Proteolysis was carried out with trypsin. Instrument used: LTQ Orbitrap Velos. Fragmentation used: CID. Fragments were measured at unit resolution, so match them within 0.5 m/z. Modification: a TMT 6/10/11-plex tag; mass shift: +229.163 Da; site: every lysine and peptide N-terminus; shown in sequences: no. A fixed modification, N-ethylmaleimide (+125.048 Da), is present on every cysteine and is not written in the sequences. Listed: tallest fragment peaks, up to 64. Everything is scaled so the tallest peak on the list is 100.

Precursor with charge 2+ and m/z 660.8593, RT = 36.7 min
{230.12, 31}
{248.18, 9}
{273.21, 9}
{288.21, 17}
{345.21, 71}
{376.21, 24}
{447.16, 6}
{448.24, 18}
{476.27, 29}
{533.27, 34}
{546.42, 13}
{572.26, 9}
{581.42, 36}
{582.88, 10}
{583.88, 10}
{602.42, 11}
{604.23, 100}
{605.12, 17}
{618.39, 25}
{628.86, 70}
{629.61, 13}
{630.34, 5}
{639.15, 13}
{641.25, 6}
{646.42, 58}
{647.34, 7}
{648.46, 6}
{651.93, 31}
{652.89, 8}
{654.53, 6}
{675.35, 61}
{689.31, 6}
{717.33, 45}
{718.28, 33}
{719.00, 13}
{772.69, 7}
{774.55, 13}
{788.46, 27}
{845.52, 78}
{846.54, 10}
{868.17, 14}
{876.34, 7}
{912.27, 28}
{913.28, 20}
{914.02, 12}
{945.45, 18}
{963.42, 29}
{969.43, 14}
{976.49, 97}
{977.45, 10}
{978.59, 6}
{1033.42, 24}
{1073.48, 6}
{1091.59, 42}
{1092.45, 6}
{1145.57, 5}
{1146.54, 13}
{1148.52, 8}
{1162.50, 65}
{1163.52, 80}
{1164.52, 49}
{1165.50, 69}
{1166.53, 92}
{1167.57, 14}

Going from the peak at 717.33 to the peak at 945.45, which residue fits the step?
The residue matching the gap of 228.12 is cysteine (C) with N-ethylmaleimide, residue mass 228.06.

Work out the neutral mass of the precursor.
It is 1319.704 Da, since (m/z − 1.00728) × 2 gives that value.

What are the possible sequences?
DMGLACK
Certainty: 99%

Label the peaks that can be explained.
345.21 b1 | 376.21 y1 | 448.24 a2 | 476.27 b2 | 533.27 b3 | 604.23 y2 | 605.12 y2 M+1 | 618.39 a4 | 646.42 b4 | 647.34 b4 M+1 | 651.93 prec-H2O 2+ | 675.35 y3 | 689.31 a5 | 717.33 b5 | 788.46 y4 | 845.52 y5 | 846.54 y5 M+1 | 945.45 b6 | 976.49 y6 | 977.45 y6 M+1

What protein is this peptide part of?
Cytochrome c oxidase assembly factor 7 (Coa7, Q921H9), residues 167 to 173.

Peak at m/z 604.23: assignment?
For m/z 604.23, the assignment is y2: the last 2 residues (CK), charge 1+.